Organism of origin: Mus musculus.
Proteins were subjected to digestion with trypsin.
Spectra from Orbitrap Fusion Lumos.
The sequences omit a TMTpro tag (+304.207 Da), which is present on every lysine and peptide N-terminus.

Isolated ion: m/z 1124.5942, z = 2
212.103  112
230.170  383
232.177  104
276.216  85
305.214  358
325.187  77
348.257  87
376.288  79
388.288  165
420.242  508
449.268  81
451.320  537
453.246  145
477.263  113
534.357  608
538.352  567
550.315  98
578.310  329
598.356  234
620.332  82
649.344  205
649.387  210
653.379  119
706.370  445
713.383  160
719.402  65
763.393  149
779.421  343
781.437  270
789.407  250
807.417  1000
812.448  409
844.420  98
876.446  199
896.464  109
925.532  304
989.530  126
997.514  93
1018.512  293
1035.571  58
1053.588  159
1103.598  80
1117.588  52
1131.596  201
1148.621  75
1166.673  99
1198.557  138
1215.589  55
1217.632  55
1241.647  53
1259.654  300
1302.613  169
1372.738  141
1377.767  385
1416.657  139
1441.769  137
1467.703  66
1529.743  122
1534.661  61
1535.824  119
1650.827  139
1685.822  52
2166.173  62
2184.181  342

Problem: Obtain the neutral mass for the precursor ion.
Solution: 2247.174 Da, the result of (m/z minus 1.00728) times 2.

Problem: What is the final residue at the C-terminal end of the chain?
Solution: The residue is lysine (K).

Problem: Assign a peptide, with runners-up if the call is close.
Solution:
- DGTAGTPNLQLYDM[Oxidation]K (confidence 99%)

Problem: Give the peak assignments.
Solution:
807.417	b6
534.357	y2-CH4SO
451.320	y1
420.242	b1
706.370	b5
812.448	y4-CH4SO
1377.767	y9-CH4SO
305.214	cleaved tag
779.421	a6
578.310	b3
925.532	y5-CH4SO
1259.654	b10
1018.512	b8
789.407	b6-H2O
598.356	y2
649.387	y3-CH4SO
649.344	b4
1131.596	b9
876.446	y4
713.383	y3
1053.588	y6-CH4SO
763.393	y10-NH3^2+
453.246	internal-PNLQ
1372.738	b11
1650.827	b13
1441.769	y9
989.530	y5
477.263	b2
212.103	internal-PN
1166.673	y7-CH4SO
550.315	a3
449.268	a2
1103.598	a9
325.187	internal-PNL
1241.647	b10-H2O
1117.588	y6

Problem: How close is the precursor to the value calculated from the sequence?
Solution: +1.6 ppm, based on a calculated m/z of 1124.5924.

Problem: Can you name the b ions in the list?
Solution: b1, b2, b3, b4, b5, b6, b8, b9, b10, b11 and b13.

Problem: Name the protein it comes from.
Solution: Eukaryotic translation initiation factor 2A (Eif2a, Q8BJW6), residues 101 to 115.